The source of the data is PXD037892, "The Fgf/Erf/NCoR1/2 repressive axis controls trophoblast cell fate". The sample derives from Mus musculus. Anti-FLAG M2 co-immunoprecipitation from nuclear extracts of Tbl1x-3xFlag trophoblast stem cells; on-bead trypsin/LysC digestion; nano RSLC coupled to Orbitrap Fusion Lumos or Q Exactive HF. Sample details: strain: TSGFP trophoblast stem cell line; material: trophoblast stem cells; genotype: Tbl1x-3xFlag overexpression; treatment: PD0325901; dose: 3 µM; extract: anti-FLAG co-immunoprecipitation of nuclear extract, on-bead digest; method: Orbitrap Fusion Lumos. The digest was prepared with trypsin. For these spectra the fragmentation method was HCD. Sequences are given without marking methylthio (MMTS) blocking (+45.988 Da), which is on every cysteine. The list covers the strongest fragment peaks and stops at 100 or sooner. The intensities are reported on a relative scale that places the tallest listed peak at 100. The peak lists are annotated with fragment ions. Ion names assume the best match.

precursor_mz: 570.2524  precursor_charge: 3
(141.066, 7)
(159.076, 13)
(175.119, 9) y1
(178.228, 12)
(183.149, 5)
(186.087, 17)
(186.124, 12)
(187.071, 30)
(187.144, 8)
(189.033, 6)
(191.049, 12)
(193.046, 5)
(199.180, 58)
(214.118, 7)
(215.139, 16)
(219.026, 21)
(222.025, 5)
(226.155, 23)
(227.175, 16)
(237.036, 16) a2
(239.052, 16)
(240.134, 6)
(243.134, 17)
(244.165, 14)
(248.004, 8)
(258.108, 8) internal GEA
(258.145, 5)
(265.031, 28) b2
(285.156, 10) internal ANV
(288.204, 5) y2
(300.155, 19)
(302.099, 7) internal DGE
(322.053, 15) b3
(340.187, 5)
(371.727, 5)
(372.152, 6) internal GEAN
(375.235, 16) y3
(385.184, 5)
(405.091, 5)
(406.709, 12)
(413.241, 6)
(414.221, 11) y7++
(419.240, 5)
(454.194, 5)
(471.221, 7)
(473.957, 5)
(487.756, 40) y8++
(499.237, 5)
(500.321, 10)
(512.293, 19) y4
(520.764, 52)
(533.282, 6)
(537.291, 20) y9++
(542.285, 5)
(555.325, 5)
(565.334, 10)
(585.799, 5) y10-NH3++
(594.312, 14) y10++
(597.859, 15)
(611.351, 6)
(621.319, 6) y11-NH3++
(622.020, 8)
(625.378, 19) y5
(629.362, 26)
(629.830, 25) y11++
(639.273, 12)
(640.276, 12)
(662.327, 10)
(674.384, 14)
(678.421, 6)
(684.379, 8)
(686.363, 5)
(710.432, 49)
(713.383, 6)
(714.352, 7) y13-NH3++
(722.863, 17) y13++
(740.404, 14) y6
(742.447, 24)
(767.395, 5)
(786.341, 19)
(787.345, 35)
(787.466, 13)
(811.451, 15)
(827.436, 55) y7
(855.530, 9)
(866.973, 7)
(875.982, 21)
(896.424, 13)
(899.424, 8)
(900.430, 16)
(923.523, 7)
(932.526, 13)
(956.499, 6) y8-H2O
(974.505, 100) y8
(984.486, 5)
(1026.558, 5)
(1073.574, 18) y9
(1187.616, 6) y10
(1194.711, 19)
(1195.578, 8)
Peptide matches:
1. CDGEANVFSDLHSLR, probability 99%
Elemental formula: C70H109N21O25S2
Calculated mass: 1707.7345 Da
Precursor mass error: +0.5 ppm
Bond coverage: 13 of 14
Protein match: LINE-1 type transposase domain-containing protein 1 (L1td1, Q587J6)
Measured neutral mass: 1707.735 Da
Order not fixed by the main ion series: C1-D2
Apparently also in the isolation window: LLGELESDPKPLEIIEQKPK, charge 4, m/z 569.82; its peaks: 227.175 (b2), 244.165 (y2), 413.241 (b4), 500.321 (y4), 629.362 (y5), 742.447 (y6), 855.530 (y7), 1194.711 (y10)